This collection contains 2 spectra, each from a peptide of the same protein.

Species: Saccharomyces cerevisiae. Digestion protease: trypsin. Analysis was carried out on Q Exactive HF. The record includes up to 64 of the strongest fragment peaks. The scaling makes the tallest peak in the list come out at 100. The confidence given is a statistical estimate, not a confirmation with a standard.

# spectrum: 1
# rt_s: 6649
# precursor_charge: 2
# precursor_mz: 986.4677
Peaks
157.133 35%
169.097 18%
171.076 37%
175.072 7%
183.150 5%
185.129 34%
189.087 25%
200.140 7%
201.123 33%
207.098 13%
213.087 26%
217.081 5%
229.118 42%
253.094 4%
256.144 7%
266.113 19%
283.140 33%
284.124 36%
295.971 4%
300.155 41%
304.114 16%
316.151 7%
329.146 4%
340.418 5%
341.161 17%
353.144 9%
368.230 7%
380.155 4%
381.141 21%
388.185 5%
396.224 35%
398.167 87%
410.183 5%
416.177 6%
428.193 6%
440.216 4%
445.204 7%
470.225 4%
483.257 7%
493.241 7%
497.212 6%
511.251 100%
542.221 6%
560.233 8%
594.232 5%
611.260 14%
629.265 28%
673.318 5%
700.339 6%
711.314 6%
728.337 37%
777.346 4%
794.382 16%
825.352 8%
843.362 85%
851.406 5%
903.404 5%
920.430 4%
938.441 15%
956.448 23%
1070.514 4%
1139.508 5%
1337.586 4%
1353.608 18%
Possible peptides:
- DPANLPWGSSNVDIAIDST - 0.99
Interpreted peaks: 207.10 is y2; 213.09 is b2; 284.12 is b3; 398.17 is b4; 511.25 is b5; 794.38 is b7; 851.41 is b8; 938.44 is b9; 1139.51 is b11; 1353.61 is b13; 189.09 is y2-H2O; 304.11 is y3-H2O; 266.11 is b3-H2O; 380.16 is b4-H2O; 381.14 is b4-NH3; 493.24 is b5-H2O; 920.43 is b9-H2O; 483.26 is a5; 283.14 is internal-PAN; 300.16 is internal-DIA; 316.15 is internal-IDS; 329.15 is internal-NVD; 341.16 is internal-PWG; 388.19 is internal-SSNV; 396.22 is internal-PANL; 416.18 is internal-SNVD; 428.19 is internal-PWGS; 629.27 is internal-PWGSSN

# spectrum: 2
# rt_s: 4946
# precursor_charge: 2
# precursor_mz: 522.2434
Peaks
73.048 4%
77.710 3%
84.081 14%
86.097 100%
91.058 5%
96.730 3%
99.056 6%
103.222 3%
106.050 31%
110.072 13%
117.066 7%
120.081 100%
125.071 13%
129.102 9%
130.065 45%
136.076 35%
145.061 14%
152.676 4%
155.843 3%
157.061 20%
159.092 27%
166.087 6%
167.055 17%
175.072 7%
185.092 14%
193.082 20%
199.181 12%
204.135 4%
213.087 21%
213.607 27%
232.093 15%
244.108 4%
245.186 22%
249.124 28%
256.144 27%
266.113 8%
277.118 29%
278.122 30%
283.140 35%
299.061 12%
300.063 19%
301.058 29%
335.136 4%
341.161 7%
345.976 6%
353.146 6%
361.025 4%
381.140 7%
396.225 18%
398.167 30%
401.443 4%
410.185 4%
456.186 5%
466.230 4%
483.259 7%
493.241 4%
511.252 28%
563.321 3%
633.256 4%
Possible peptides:
- DPANLPWGSS - 0.99
Interpreted peaks: 106.05 is y1; 193.08 is y2; 213.09 is b2; 398.17 is b4; 511.25 is b5; 175.07 is y2-H2O; 232.09 is y3-H2O; 266.11 is b3-H2O; 381.14 is b4-NH3; 493.24 is b5-H2O; 185.09 is a2; 483.26 is a5; 283.14 is internal-PAN; 341.16 is internal-PWG; 396.23 is internal-PANL; 86.10 is imm. L/I; 159.09 is imm. W

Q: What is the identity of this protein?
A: Glyceraldehyde-3-phosphate dehydrogenase 3 (TDH3, P00359).

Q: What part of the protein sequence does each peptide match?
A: DPANLPWGSS (79-88), DPANLPWGSSNVDIAIDST (79-97).

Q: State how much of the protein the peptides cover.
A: The peptides include 19 of the 332 residues of the protein (6%).